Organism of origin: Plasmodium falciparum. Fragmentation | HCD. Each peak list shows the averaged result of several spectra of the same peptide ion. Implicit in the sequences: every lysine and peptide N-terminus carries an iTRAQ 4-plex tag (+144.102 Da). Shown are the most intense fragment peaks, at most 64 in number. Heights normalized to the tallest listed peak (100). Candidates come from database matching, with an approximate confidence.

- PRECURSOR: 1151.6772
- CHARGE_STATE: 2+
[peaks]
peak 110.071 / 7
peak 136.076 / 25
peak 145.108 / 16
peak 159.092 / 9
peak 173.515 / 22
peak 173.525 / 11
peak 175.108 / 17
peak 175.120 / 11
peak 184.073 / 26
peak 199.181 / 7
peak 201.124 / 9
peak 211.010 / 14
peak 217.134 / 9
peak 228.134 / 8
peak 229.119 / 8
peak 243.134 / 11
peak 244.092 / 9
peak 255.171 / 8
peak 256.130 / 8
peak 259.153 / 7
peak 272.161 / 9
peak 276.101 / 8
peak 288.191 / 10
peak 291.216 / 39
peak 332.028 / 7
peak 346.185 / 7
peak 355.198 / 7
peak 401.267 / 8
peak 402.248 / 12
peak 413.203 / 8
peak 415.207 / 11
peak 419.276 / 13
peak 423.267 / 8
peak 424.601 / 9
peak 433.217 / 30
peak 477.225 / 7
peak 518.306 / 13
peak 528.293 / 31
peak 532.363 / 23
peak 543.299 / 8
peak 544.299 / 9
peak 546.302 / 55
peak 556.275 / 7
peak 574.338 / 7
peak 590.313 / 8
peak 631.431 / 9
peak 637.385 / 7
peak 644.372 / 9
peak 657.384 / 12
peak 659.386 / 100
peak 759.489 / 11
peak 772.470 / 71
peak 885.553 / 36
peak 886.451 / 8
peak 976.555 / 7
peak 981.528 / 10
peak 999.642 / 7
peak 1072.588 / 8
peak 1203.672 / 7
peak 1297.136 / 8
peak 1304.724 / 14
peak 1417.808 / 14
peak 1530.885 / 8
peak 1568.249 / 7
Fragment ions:
291.216  y1 +K
419.276  y2 +Q
532.363  y3 +I
631.431  y4 +V
759.489  y5 +Q
1203.672  y9
1304.724  y10 +T
1417.808  y11 +L
1530.885  y12 +I
259.153  b1 +N
346.185  b2 +S
433.217  b3 +S
546.302  b4 +I
659.386  b5 +L
772.470  b6 +L
885.553  b7 +I
401.267  y2-H2O
402.248  y2-NH3
415.207  b3-H2O
528.293  b4-H2O
518.306  a4
201.124  internal SI
228.134  internal QV
229.119  internal DL
244.092  internal DQ
145.108  cleaved tag
Sequence: NSSILLILTDLTDQVIQK (prob. 99%)
Modifications: only the fixed ones; Molecular formula: C97[13C]6H180N24[15N]2O32; Theoretical neutral mass: 2301.3399 Da; Share of listed intensity explained: 60%